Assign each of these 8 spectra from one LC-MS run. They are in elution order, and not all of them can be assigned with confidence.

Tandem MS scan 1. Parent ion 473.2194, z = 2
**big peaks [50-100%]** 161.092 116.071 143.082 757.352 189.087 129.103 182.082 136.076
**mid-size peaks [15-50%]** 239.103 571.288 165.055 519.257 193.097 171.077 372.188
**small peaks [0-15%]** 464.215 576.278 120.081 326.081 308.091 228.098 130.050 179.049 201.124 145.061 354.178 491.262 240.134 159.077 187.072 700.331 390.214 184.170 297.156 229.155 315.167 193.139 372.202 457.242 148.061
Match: STGEKGFGY (confidence 99%)
Modified residues: none | Molecular formula: C42H60N10O15 | Calculated mass: 944.4240 Da | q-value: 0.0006 | Residues the ladder does not order: S1-T2, K5-F7
Marked peaks:
161.092	a2
757.352	y7
189.087	b2
182.082	y1
136.076	imm(Y)
239.103	y2
571.288	y5
171.077	b2-H2O
372.188	int GEKG
464.215	prec-H2O²⁺
120.081	imm(F)
228.098	b3-H2O
159.077	int TG
187.072	int GE
700.331	y6
390.214	int KGFG
297.156	int GEK-H2O
315.167	int GEK

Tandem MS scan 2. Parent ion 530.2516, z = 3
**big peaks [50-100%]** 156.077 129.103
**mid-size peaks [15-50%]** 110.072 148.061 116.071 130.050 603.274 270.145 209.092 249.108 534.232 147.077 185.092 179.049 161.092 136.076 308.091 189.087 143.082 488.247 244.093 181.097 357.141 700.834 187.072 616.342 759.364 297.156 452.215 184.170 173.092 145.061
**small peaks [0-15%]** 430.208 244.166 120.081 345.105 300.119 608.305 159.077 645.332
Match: STGEKGFGYKGSSFH (confidence 60%)
Marked peaks:
156.077	y1
110.072	imm(H)
534.232	y5
161.092	a2
136.076	imm(Y)
189.087	b2
357.141	b4-H2O
700.834	y13²⁺
120.081	imm(F)

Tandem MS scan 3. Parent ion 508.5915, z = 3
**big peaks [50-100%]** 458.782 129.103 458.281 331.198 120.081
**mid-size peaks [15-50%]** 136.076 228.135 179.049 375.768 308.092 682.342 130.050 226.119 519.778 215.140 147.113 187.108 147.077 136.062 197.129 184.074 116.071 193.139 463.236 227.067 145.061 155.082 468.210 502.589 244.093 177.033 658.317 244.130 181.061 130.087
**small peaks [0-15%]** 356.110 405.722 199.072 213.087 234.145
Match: QDEIIDKSYTPSK (confidence 99%)
Modified residues: none | Molecular formula: C66H106N16O25 | Calculated mass: 1522.7515 Da | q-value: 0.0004 | Residues the ladder does not order: Q1-D2, E3-I4, S8-T10
Marked peaks:
129.103	y1-H2O
331.198	y3
136.076	imm(Y)
682.342	y6
519.778	y9²⁺
147.113	y1
463.236	y8²⁺
227.067	b2-NH3
468.210	b4-H2O
502.589	prec-H2O³⁺
244.093	b2
130.087	y1-NH3
356.110	b3-NH3
405.722	y7²⁺
234.145	y2

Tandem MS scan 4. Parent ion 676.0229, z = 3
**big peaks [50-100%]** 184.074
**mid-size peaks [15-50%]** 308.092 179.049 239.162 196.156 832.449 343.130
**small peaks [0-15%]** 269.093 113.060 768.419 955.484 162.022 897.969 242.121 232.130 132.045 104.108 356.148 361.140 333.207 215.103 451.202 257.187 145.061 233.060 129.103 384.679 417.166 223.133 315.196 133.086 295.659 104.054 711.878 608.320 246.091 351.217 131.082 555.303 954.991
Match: SASNRIIAAKDHASIQMNV (confidence 90%)
Modified residues: none | Molecular formula: C84H144N28O28S | Calculated mass: 2025.0426 Da | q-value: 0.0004 | Residues the ladder does not order: S1-S14
Marked peaks:
832.449	b16²⁺
343.130	b4-NH3
768.419	b15²⁺
955.484	b18²⁺ iso1
897.969	b17²⁺
232.130	y2
215.103	y2-NH3
104.054	imm(M)
711.878	b14²⁺
131.082	a2
555.303	b11-H2O²⁺
954.991	b18²⁺

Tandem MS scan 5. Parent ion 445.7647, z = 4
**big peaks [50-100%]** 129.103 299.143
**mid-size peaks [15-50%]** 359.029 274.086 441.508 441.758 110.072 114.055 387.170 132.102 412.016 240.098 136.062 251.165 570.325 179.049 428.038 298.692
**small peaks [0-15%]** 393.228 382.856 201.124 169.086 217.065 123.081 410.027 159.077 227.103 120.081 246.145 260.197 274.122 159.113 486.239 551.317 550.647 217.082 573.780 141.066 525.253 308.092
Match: KDIKGVSEIVHEGKKI (confidence 90%)
Modified residues: none | Molecular formula: C79H138N22O24 | Calculated mass: 1779.0254 Da | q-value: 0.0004 | Residues the ladder does not order: D2-V6, S7-K14
Marked peaks:
441.508	prec-NH3⁴⁺
441.758	prec-NH3⁴⁺ iso1
110.072	imm(H)
114.055	b2-NH3²⁺
132.102	y1
570.325	y10²⁺
227.103	b2-NH3
260.197	y2
551.317	y15³⁺

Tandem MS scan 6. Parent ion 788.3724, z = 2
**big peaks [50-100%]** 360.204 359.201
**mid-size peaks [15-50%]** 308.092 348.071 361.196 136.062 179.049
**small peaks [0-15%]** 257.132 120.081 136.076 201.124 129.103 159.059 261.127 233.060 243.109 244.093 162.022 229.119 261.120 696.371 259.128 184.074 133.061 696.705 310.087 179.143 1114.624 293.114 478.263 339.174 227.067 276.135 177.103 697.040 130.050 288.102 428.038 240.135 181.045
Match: DLYEKLGEYGFQN (confidence 90%)
Modified residues: none | Molecular formula: C72H102N16O24 | Calculated mass: 1574.7253 Da | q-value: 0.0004 | Residues the ladder does not order: D1-L2, Y3-F11
Marked peaks:
120.081	imm(F)
136.076	imm(Y)
201.124	a2
243.109	y2-H2O
244.093	y2-NH3
229.119	b2
261.120	y2
133.061	y1

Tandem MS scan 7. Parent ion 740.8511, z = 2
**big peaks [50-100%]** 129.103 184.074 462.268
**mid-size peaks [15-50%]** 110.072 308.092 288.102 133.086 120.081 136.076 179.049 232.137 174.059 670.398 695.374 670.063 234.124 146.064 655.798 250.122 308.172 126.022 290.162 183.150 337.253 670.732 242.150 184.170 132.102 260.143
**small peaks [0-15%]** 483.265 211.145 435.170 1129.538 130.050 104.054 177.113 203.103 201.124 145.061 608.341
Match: GIHETTFNSIMKC (confidence 90%)
Modified residues: none | Molecular formula: C63H101N17O20S2 | Calculated mass: 1479.6850 Da | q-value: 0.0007 | Residues the ladder does not order: G1-I2, E4-M11, K12-C13
Marked peaks:
110.072	imm(H)
120.081	imm(F)
655.798	y11²⁺
250.122	y2
308.172	b3
290.162	b3-H2O
104.054	imm(M)

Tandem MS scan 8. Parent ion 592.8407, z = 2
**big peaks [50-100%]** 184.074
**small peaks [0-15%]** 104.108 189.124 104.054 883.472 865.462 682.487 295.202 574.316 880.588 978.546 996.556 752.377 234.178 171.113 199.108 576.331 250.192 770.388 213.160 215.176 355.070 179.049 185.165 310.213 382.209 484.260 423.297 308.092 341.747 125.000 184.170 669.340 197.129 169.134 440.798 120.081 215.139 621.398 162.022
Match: GAGPVGMVTLLVA (confidence 90%)
Modified residues: none | Molecular formula: C53H93N13O15S | Calculated mass: 1183.6635 Da | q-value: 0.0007 | Residues the ladder does not order: G1-V5, G6-V8, V12-A13
Marked peaks:
189.124	y2
104.054	imm(M)
883.472	b10
865.462	b10-H2O
978.546	b11-H2O
996.556	b11
752.377	b9-H2O
171.113	y2-H2O
770.388	b9
382.209	b5
669.340	b8

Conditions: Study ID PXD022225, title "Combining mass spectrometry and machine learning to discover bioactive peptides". Taxonomy: Mus musculus. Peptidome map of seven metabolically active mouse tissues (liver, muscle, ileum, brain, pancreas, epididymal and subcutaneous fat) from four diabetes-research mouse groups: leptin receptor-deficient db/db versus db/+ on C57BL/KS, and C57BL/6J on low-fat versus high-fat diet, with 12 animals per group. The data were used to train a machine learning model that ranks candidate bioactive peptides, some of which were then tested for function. Was there a digestion step? No, the peptides were measured without protease treatment. For these spectra the fragmentation method was HCD.